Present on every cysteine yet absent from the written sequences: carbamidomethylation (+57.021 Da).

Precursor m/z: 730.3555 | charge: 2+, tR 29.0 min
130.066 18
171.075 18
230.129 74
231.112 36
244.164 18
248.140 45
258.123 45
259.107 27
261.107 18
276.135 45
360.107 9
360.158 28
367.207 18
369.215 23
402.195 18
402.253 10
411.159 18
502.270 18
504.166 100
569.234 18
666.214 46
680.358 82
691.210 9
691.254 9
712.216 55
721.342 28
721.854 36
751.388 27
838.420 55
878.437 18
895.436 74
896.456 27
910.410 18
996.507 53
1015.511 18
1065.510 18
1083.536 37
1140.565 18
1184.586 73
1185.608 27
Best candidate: QFTSTGSAFMIGGR - 99%
Intensity explained: 53% | Backbone bonds with an ion: 8 of 13 | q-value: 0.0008
Peaks accounted for: 402.253 y4; 680.358 y6; 751.388 y7; 838.420 y8; 895.436 y9; 996.507 y10; 1083.536 y11; 1184.586 y12; 276.135 b2; 1065.510 y11-H2O; 258.123 b2-H2O; 259.107 b2-NH3; 360.158 b3-NH3; 910.410 b9-NH3; 248.140 a2; 721.342 parent-H2O 2+; 721.854 parent-NH3 2+

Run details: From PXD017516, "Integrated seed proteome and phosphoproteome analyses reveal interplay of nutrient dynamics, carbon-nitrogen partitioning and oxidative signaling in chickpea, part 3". Organism(s): Cicer arietinum. Digestion protease: trypsin. Instrument: TripleTOF 6600.